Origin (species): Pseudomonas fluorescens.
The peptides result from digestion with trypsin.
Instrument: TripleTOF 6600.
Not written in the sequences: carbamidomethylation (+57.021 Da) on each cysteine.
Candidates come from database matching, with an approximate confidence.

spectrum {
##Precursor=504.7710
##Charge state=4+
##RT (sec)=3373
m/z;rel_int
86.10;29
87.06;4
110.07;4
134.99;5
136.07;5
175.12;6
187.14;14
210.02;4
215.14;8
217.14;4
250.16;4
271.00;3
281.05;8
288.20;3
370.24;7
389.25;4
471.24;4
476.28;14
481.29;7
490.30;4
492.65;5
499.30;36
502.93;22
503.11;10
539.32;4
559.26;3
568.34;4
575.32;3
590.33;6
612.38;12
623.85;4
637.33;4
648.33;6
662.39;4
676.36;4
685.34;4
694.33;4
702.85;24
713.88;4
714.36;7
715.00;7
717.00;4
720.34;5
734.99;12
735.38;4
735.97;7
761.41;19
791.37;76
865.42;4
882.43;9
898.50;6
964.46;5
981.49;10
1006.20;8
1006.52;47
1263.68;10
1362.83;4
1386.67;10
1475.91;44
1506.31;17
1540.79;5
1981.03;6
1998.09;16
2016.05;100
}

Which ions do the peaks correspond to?
Imm-L/I = 86.10 | Imm-N = 87.06 | Imm-H = 110.07 | Imm-Y = 136.07 | y_1 = 175.12 | b_5(2+) = 250.16 | y_2 = 288.20 | y_3 = 389.25 | y_4 = 476.28 | b_5-H2O = 481.29 | b_5 = 499.30 | y_5 = 590.33 | b_6 = 612.38 | y_12-NH3(2+) = 694.33 | y_12(2+) = 702.85 | b_13(2+) = 713.88 | y_6-H2O = 735.38 | y_7 = 882.43 | b_9 = 898.50 | y_8-NH3 = 964.46 | y_8 = 981.49 | b_12 = 1263.68 | y_12-H2O = 1386.67 | b_14 = 1540.79 | precursor = 2016.05

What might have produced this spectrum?
ARGITINTAHVEYNSTIR
Conf.: high

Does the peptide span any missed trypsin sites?
The number of missed sites is 1: after R2.

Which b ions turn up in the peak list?
b5, b6, b9, b12, b13 and b14.